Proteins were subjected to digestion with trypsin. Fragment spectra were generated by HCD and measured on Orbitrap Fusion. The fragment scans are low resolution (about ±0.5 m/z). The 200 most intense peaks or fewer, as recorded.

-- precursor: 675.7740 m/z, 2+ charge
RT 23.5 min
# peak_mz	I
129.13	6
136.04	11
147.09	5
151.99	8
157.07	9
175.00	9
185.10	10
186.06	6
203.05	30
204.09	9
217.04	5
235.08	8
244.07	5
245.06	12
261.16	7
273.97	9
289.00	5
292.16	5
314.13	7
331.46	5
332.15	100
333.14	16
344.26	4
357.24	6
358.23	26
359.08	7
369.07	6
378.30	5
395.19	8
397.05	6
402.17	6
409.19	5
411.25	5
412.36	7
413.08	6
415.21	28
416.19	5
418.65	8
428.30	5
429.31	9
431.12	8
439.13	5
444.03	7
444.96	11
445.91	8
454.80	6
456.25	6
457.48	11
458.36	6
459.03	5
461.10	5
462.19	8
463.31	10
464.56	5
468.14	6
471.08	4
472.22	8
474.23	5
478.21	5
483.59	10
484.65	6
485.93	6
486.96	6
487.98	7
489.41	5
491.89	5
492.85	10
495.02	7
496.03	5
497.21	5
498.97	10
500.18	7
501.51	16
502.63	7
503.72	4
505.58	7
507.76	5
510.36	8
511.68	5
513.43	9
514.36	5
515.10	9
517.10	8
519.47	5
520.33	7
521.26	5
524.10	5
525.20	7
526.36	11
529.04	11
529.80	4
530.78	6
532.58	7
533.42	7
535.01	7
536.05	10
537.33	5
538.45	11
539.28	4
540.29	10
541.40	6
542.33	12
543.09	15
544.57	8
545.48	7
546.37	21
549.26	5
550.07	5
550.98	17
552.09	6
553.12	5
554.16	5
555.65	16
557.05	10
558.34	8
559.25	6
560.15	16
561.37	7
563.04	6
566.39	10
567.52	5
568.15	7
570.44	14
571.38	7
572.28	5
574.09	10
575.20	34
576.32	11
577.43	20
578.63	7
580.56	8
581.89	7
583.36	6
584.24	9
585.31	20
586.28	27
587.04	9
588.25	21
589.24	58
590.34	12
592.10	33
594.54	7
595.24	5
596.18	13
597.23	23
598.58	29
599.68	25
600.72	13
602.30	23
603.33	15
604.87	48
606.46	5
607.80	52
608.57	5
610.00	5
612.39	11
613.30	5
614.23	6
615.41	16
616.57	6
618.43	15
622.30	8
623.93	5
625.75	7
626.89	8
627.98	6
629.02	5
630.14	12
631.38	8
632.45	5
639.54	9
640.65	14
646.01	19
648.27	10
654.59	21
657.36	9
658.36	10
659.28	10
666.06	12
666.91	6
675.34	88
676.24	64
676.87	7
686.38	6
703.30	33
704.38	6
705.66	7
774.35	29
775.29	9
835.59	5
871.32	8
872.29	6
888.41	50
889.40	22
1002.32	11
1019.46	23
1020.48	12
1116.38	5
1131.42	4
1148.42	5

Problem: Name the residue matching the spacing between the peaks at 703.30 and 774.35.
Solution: The spacing comes out at 71.05. That corresponds to alanine (A), residue mass 71.04.

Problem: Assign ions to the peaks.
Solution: y1-H2O (129.13); y1 (147.09); a2 (175.00); b2-H2O (185.10); b2 (203.05); y2 (204.09); y3 (261.16); b3-H2O (314.13); b3 (332.15); y4 (358.23); y4 13C (359.08); y5 (415.21); y5 13C (416.19); y10++ (510.36); b5-NH3 (560.15); y11++ (575.20); y6 (589.24); y6 13C (590.34); b6 (648.27); y7 (703.30); y7 13C (704.38); y8 (774.35); y8 13C (775.29); y9 (888.41); y9 13C (889.40); y10 (1019.46); y10 13C (1020.48); y11-NH3 (1131.42)

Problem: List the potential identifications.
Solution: SDEMNANC(pam)GPGGK
Confidence: 0.90

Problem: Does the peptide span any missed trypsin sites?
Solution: Zero.

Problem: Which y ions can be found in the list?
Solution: y1, y2, y3, y4, y5, y6, y7, y8, y9, y10 and y11.